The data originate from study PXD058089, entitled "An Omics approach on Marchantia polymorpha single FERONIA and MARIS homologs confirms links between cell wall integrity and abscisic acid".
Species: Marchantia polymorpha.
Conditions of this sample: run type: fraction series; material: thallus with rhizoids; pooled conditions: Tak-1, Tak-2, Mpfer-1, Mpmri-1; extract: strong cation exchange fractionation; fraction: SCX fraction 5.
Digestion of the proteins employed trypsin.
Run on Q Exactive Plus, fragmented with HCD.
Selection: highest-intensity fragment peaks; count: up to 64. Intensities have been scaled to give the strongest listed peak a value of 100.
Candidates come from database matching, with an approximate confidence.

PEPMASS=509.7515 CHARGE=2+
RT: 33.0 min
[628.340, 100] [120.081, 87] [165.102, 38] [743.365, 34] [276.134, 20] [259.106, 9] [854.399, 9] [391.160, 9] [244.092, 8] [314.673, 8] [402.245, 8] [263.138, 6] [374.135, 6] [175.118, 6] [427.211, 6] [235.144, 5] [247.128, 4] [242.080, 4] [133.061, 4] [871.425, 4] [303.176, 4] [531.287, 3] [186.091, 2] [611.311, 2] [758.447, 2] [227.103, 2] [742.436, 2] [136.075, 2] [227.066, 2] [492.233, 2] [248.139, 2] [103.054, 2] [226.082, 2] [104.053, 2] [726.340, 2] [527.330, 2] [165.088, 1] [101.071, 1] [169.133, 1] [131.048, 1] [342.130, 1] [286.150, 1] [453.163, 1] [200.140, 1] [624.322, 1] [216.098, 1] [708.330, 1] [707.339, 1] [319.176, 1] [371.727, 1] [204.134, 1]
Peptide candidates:
* FQDPEVQR (secure)
Modifications: none
Monoisotopic mass: 1017.4880 Da
Mass error: +0.5 ppm
Backbone bonds with an ion: 7 of 7
Source protein: Uncharacterized protein (AXG93_209s1180, A0A176VHK3)
Location: 75-82
Precursor neutral mass: 1017.488 Da
Stretches of unproven order: none
Peak annotations:
628.340  y5
120.081  Imm-F
743.365  y6
276.134  b2
259.106  b2-NH3
854.399  y7-NH3
391.160  b3
244.092  internal-QD
314.673  y5^2
402.245  y3
374.135  b3-NH3
175.118  y1
427.211  y7-H2O^2
871.425  y7
303.176  y2
531.287  y4
611.311  y5-NH3
227.103  internal-PE
248.139  a2
726.340  y6-NH3
101.071  Imm-Q
342.130  internal-DPE
286.150  y2-NH3
216.098  internal-QD-CO